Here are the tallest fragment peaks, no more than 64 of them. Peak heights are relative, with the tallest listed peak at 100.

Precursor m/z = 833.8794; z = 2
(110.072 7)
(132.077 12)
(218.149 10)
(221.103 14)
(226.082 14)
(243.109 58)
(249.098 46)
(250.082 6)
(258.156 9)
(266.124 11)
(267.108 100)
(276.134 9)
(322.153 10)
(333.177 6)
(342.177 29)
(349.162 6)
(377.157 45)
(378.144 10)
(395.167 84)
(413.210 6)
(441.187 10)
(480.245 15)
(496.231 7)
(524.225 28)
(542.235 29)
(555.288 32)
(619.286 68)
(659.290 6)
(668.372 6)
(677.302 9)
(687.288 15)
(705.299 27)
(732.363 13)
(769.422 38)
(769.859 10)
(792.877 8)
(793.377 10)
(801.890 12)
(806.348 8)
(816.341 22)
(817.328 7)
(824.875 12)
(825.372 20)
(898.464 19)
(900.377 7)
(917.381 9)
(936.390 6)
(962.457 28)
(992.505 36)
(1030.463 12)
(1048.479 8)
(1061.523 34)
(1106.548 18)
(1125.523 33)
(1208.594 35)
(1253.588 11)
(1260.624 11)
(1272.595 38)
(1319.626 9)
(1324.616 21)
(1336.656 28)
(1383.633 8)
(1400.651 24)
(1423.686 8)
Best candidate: EHQFYETLPAEM(+15.99)R
Confidence: 99%
Not ruled out: none
Modifications: oxidation on M12 | Precursor error: -0.9 ppm | Explained intensity: 69% | Order taken from the database: E1-H2, E6-T7, P9-E11, M12-R13
Marked peaks: 267.108: b2; 395.167: b3; 619.286: y5; 249.098: b2-H2O; 377.157: b3-H2O; 769.422: y7-CH4SO; 1272.595: y10; 1208.594: y10-CH4SO; 1061.523: y9-CH4SO; 1125.523: y9; 555.288: y5-CH4SO; 542.235: b4; 962.457: y8; 1336.656: y11-CH4SO; 524.225: b4-H2O; 705.299: b5; 1400.651: y11; 825.372: parent-NH3++; 898.464: y8-CH4SO; 687.288: b5-H2O; 732.363: y6; 824.875: parent-H2O++; 1030.463: b8-H2O; 266.124: internal HQ; 378.144: b3-NH3; 322.153: y2; 258.156: y2-CH4SO; 917.381: b7-H2O; 677.302: a5; 276.134: internal QF; 1048.479: b8; 1383.633: y11-NH3; 110.072: H immonium; 668.372: y6-CH4SO

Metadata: Sample source (organism): Homo sapiens. The enzyme used for digestion was trypsin. Tandem mass spectra were obtained by HCD.